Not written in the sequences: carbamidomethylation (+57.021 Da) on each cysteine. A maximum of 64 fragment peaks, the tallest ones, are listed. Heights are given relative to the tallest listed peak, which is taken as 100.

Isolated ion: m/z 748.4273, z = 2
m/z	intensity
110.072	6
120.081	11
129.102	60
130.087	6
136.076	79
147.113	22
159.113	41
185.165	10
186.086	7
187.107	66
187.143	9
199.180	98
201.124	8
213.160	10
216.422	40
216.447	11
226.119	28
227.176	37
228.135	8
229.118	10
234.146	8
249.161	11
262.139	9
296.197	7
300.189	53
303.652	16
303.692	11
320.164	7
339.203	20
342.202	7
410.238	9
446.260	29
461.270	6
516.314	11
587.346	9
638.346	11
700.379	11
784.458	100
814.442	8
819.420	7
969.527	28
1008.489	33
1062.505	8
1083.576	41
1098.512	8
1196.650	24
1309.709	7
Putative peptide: SVILNGQPQIALDK (99%)
Calculated mass: 1494.8406 Da
Precursor error: -0.4 ppm
Matched intensity: 49%
Backbone bonds with an ion: 8 of 13
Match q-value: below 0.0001
Organism: Streptococcus mutans
Measured neutral mass: 1494.840 Da
Order not shown by the fragments: S1-V2, G6-Q7, P8-I10, A11-L12
Fragment matches: y(1) 147.11 | y(2) 262.14 | y(4) 446.26 | y(7) 784.46 | y(9) 969.53 | y(10) 1083.58 | y(11) 1196.65 | b(2) 187.11 | b(3) 300.19 | y(1)-H2O 129.10 | y(1)-NH3 130.09 | a(2) 159.11 | internal PQI 339.20 | internal PQIA 410.24 | internal PQIALD 638.35

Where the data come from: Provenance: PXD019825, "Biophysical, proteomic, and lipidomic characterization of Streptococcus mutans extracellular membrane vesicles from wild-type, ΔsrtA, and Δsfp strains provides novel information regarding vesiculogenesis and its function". Sample source (organism): Streptococcus mutans serotype C. Recorded for this sample: material: cytoplasmic membrane; medium: Terleckyj defined medium; genotype: wild type. Enzymatic digestion was performed using trypsin. The instrument used was Q Exactive HF.